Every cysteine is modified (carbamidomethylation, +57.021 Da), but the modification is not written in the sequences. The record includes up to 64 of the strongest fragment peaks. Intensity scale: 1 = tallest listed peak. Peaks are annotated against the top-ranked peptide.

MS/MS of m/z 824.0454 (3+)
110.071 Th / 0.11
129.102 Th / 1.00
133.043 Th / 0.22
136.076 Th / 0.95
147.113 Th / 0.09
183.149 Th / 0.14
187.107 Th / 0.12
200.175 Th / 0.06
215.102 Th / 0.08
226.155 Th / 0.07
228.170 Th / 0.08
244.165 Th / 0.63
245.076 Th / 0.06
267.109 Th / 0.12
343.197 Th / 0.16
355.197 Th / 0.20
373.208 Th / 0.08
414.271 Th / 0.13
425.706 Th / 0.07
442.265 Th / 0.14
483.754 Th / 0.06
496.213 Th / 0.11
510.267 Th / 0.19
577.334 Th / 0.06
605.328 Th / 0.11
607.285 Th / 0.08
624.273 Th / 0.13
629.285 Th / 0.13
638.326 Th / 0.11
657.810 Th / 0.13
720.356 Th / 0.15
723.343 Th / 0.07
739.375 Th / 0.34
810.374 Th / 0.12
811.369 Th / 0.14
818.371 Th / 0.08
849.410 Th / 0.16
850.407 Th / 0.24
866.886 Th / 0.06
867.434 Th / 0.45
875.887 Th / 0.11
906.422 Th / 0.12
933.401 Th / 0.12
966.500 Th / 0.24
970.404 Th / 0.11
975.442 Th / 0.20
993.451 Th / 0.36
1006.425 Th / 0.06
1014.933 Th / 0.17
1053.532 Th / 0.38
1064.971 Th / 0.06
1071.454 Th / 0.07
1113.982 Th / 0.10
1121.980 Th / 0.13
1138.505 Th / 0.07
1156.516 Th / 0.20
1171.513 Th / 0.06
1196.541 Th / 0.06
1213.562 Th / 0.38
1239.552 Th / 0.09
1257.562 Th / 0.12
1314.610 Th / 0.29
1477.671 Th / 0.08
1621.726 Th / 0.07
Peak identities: [(147.11, "y1"), (244.17, "y2"), (373.21, "y3"), (187.11, "y3++"), (510.27, "y4"), (638.33, "y5"), (739.38, "y6"), (867.43, "y7"), (966.50, "y8"), (483.75, "y8++"), (1053.53, "y9"), (1213.56, "y10"), (607.29, "y10++"), (1314.61, "y11"), (657.81, "y11++"), (1477.67, "y12"), (1621.73, "y14"), (811.37, "y14++"), (875.89, "y15++"), (933.40, "y16++"), (1014.93, "y17++"), (1121.98, "y19++"), (1171.51, "y20++"), (228.17, "b2"), (343.20, "b3"), (442.27, "b4"), (605.33, "b5"), (720.36, "b6"), (906.42, "b8"), (993.45, "b9"), (1156.52, "b10"), (1257.56, "b11"), (629.29, "b11++"), (1113.98, "b19++"), (129.10, "y1-H2O"), (226.16, "y2-H2O"), (355.20, "y3-H2O"), (850.41, "y7-NH3"), (425.71, "y7-NH3++"), (1196.54, "y10-NH3"), (866.89, "y15-H2O++"), (1006.43, "y17-NH3++"), (975.44, "b9-H2O"), (1138.51, "b10-H2O"), (1239.55, "b11-H2O"), (200.18, "a2"), (414.27, "a4"), (577.33, "a5"), (818.37, "precursor-NH3+++"), (215.10, "int(VD)"), (245.08, "int(DE)"), (267.11, "int(HE)"), (496.21, "int(TQHE)"), (110.07, "imm(H)"), (133.04, "imm(C(cam))"), (136.08, "imm(Y)")]
Candidate peptides:
  KVDVYDEGSYTCSVQTQHEPK - almost certain
Modifications: only the fixed ones | Calculated monoisotopic mass: 2469.1118 Da | Precursor mass error: +1.0 ppm | Bond coverage: 20 of 20 | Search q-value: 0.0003 | Neutral mass: 2469.114 Da | Peptide ends: one end was not made by the enzyme

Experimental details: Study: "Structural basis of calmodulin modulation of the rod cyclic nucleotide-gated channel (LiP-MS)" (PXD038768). Species sampled: Bos taurus. Recorded for this sample: material: rod outer segment membranes. The peptides come from proteins digested with trypsin. Tandem mass spectra were obtained on Orbitrap Exploris 480 by means of HCD fragmentation.